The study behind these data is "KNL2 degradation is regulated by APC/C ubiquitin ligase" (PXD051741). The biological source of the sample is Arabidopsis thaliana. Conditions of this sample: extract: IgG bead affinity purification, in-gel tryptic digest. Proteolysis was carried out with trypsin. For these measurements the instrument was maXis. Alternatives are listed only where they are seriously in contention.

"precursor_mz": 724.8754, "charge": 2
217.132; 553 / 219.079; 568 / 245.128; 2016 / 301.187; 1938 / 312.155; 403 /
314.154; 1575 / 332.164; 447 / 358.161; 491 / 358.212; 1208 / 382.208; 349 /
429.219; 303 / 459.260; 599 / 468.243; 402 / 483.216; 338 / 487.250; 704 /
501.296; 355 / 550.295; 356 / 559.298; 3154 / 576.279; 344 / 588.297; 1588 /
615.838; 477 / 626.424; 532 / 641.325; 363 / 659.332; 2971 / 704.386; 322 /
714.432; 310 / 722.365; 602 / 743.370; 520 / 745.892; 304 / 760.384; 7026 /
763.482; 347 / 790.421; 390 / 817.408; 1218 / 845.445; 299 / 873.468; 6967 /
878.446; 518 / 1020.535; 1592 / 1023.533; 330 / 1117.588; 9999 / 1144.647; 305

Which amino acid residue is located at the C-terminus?
Residue: lysine (K).

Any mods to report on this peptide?
The answer is no.

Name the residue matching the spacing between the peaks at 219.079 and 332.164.
With a residue mass of 113.084, leucine or isoleucine (L/I) matches the gap of 113.085.

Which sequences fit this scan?
MSLPFITATADGPK, near certain, 99%

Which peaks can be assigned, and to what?
217.132 is PF-CO internal; 219.079 is b2; 245.128 is PF internal; 301.187 is y3; 314.154 is b3-H2O; 332.164 is b3; 358.212 is LPF internal; 429.219 is b4; 459.260 is PFIT internal; 487.250 is y5; 550.295 is y11-H2O++; 559.298 is y11++; 576.279 is b5; 588.297 is y6; 615.838 is y12++; 641.325 is y7-H2O; 659.332 is y7; 760.384 is y8; 790.421 is b7; 873.468 is y9; 1020.535 is y10; 1117.588 is y11

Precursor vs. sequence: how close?
The theoretical value, m/z 724.8763, yields a relative error of -1.3 ppm.

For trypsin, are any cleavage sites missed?
There are none.

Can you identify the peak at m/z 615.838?
Assignment for m/z 615.838: y12++, i.e. the last 12 residues (LPFITATADGPK), charge 2+.

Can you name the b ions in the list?
b2, b3, b4, b5 and b7.